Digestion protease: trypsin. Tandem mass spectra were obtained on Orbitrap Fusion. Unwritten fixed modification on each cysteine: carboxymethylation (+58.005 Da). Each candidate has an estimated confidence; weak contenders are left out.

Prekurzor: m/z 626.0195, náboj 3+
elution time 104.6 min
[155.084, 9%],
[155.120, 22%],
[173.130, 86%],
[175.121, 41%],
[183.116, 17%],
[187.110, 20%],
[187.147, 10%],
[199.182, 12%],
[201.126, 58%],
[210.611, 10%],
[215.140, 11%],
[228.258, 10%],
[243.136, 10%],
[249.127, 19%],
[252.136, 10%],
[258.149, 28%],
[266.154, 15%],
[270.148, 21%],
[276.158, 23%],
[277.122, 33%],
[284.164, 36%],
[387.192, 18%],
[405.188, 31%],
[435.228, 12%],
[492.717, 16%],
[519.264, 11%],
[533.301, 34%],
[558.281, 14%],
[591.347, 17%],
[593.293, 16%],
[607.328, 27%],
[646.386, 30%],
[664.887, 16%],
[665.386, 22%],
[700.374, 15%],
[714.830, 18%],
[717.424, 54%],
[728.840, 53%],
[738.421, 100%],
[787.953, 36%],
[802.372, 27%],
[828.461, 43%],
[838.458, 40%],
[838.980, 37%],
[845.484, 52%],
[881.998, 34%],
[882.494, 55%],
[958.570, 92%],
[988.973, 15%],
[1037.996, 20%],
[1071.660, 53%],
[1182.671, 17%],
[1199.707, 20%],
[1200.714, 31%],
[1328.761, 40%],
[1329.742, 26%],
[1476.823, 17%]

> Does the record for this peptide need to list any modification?
No.

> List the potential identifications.
ISTVFEQLLQALKEEK 0.99

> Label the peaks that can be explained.
738.42 (y(12)++), 958.57 (y(8)), 173.13 (a(2)), 201.13 (b(2)), 882.49 (y(15)++ isotope), 717.42 (y(6)), 1071.66 (y(9)), 845.48 (y(7)), 828.46 (y(7)-NH3), 1328.76 (y(11)), 284.16 (b(3)-H2O), 787.95 (y(13)++), 882.00 (y(15)++), 533.30 (y(4)), 277.12 (int(FE)), 646.39 (y(5)), 258.15 (y(2)-H2O), 276.16 (y(2)), 665.39 (y(11)++ isotope), 1199.71 (y(10)), 249.13 (int(FE-CO)), 387.19 (y(3)-H2O), 183.12 (b(2)-H2O), 664.89 (y(11)++), 435.23 (int(STVF))

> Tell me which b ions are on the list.
b2.